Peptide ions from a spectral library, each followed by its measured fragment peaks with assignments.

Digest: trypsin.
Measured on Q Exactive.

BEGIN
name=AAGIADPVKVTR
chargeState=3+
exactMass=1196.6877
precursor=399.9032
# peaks
130.0863;8%
136.0758;17%
143.0816;32% "b2"
143.1179;81% "internal GI-CO"
147.1127;12%
155.0814;4%
157.1334;13%
158.0926;1% "y1-NH3"
169.1336;17% "internal PV-CO"
171.1128;38% "internal GI"
173.1284;10% "internal VT-CO"
175.1188;28% "y1"
183.1127;1% "internal VT-H2O"
185.1642;5%
197.1285;15% "internal PV"
199.1803;8%
200.1029;3% "b3"
201.1233;14% "internal VT"
214.0531;1%
214.0664;11%
235.1067;1%
242.1497;11% "internal AGI"
244.1667;6%
272.1708;5%
276.1660;1% "y2"
285.1913;1%
350.2286;73% "y6²⁺"
375.2339;15% "y3"
407.7407;6% "y7²⁺"
443.2605;18% "y8²⁺"
498.2667;5%
499.8028;1% "y9²⁺"
503.3291;33% "y4"
528.3140;24% "y10²⁺"
602.3992;12% "y5"
699.4503;100% "y6"
814.4794;17% "y7"
885.5141;29% "y8"
1031.3009;1%
END
Confidence: firm

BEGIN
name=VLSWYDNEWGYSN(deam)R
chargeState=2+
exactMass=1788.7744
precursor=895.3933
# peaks
136.0756;86% "Imm-Y"
147.1124;16%
159.0915;89% "Imm-W"
175.1191;77% "y1"
183.1488;37%
185.1644;100% "a2"
201.1229;36% "internal LS"
211.1437;14%
213.1592;66% "b2"
215.1386;14%
246.1233;44% "internal SW-CO"
274.1179;38% "internal SW"
282.1809;7% "b3-H2O"
300.1892;14% "b3"
377.1760;24% "y3"
597.2631;32% "y5"
783.3386;66% "y6"
912.3803;28% "y7"
1026.4240;25% "y8"
1027.0604;7%
1027.4147;28%
1141.4572;50% "y9"
1304.5142;71% "y10"
1491.5875;7%
1577.6200;16% "y12"
1578.6162;25% "y12 iso1"
END
Confidence: firm